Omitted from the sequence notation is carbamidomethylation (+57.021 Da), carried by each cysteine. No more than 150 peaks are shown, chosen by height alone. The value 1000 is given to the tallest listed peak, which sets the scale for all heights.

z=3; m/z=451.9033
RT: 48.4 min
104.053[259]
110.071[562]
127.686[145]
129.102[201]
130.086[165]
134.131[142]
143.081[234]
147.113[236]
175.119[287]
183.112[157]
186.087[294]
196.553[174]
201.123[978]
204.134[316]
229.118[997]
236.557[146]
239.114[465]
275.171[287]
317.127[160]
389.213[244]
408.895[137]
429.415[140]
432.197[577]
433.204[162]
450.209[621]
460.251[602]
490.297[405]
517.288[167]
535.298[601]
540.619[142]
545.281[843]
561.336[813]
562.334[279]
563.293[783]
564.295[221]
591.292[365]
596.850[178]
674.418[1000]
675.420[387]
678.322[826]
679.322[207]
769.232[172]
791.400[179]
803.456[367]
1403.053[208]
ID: HTGPGILSMANAGK (confidence 99%)
Monoisotopic mass: 1352.6871 Da
Share of listed intensity explained: 61%
Backbone bonds with an ion: 10 of 13
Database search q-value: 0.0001
Residues the ladder does not order: H1-T2, G3-G5
Annotated peaks:
201.123: int. LS
545.281: b6-H2O
678.322: y7
563.293: b6
450.209: b5
460.251: y5
535.298: a6
432.197: b5-H2O
110.071: imm(H)
239.114: b2
591.292: y6
204.134: y2
186.087: int. AN
275.171: y3
104.053: imm(M)
389.213: y4
147.113: y1
564.295: b6 13C
679.322: y7 13C
129.102: y1-H2O
791.400: y8
130.086: y1-NH3
433.204: b5-H2O 13C
317.127: int. MAN
183.112: int. LS-H2O

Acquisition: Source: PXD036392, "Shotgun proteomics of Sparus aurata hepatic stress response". The origin of the sample is Sparus aurata. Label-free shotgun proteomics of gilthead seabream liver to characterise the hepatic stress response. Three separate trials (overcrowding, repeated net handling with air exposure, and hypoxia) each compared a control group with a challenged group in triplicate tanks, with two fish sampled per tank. Recorded for this sample: material: liver; trial: overcrowding; time: 54 days. Proteolytic enzyme: trypsin. Tandem mass spectra were obtained on Q Exactive.